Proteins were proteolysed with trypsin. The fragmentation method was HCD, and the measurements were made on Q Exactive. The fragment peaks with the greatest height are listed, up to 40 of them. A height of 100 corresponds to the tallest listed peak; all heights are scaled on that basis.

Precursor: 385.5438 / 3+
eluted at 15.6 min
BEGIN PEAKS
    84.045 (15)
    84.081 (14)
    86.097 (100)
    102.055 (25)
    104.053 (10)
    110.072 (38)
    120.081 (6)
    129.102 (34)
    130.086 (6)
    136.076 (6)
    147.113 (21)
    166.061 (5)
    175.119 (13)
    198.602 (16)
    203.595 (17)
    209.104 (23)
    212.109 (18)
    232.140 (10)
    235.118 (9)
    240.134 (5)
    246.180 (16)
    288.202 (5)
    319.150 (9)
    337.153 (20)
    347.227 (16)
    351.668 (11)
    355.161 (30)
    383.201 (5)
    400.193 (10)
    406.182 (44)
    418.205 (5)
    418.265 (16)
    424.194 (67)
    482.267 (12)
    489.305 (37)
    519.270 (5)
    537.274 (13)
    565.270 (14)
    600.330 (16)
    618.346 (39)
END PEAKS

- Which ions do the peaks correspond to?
  y1 at 147.113, y2 at 246.180, y3 at 347.227, y4 at 418.265, y5 at 489.305, y6 at 618.346, b2 at 209.104, b4 at 424.194, b5 at 537.274, y1-H2O at 129.102, y1-NH3 at 130.086, y6-H2O at 600.330, b3-H2O at 319.150, b4-H2O at 406.182, b4-H2O++ at 203.595, b5-H2O at 519.270, immonium E-H2O at 84.045, immonium K-NH3 at 84.081, immonium L/I at 86.097, immonium E at 102.055, immonium H at 110.072

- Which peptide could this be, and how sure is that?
  * HAQSLEAATVK | 0.99

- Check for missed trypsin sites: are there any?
  Zero.

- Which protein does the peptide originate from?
  Dihydrolipoyllysine-residue succinyltransferase component of 2-oxoglutarate dehydrogenase complex, mitochondrial (PSYICH_LOCUS15619, A0A9P0DBL7), residues 224 to 234.

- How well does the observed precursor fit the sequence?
  m/z (calc) = 385.5437; error = +0.4 ppm.

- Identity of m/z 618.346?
  The peak at m/z 618.346 comes from y6, that is, the last 6 residues (EAATVK), charge 1+.